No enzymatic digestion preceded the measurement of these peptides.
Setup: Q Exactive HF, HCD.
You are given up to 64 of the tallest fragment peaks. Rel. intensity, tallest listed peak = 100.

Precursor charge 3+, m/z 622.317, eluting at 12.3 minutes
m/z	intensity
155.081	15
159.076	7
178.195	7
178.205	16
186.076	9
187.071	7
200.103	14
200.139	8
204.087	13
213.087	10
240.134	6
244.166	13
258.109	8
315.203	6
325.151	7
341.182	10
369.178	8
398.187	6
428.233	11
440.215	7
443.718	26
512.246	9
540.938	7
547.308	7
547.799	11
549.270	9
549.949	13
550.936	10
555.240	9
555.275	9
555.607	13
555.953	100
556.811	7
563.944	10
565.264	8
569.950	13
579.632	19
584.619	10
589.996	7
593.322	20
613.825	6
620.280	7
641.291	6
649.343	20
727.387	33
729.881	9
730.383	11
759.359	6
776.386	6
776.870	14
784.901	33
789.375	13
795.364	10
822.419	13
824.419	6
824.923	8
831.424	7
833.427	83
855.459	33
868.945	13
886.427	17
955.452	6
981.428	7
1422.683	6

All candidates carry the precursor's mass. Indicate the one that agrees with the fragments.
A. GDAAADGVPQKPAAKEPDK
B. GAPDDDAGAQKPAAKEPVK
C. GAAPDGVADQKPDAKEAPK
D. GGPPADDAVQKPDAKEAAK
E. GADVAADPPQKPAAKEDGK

Pick C, GAAPDGVADQKPDAKEAPK. Tally of matched b and y ions: 2 for A, 1 for B, 11 for C, 1 for D and 2 for E.

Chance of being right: 99%
Fragment annotation:
- 200.103: b3
- 240.134: AAP internal
- 244.166: y2
- 315.203: y3
- 341.182: KPD internal
- 369.178: PDGV internal
- 428.233: y8^2+
- 440.215: PDGVA internal
- 547.308: y10-H2O^2+
- 547.799: y10-NH3^2+
- 555.240: PDGVAD internal
- 555.953: y16^3+
- 579.632: y17^3+
- 613.825: y11^2+
- 649.343: y12^2+
- 727.387: y14^2+
- 776.386: y15-NH3^2+
- 784.901: y15^2+
- 824.419: y16-H2O^2+
- 824.923: y16-H2O^2+ isotope
- 833.427: y16^2+
- 855.459: y8
- 868.945: y17^2+